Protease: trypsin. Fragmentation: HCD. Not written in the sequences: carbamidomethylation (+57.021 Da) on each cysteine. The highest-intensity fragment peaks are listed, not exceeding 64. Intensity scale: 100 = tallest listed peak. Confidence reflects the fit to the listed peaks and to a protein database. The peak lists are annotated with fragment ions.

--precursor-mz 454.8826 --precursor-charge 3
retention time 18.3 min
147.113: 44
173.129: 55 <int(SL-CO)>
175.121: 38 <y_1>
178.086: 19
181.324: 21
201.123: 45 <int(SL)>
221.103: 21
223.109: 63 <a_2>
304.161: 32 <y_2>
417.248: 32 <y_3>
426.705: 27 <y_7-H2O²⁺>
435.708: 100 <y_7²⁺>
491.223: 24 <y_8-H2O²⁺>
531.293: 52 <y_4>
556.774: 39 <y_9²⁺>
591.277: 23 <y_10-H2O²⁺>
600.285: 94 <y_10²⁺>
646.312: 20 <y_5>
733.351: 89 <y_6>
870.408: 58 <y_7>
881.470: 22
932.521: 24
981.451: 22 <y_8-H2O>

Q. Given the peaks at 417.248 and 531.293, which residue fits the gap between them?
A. That is a gap of 114.045, so it matches asparagine (N) (residue mass 114.043).

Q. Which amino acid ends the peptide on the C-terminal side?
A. R (arginine).

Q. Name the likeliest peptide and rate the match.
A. YSLEHSDNIER
Posterior probability: 0.99

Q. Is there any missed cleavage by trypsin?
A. None present.

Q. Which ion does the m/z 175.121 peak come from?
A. Peak m/z 175.121 -> y_1: the last residue (R), charge 1+.

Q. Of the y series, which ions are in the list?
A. y1, y2, y3, y4, y5, y6, y7, y9 and y10.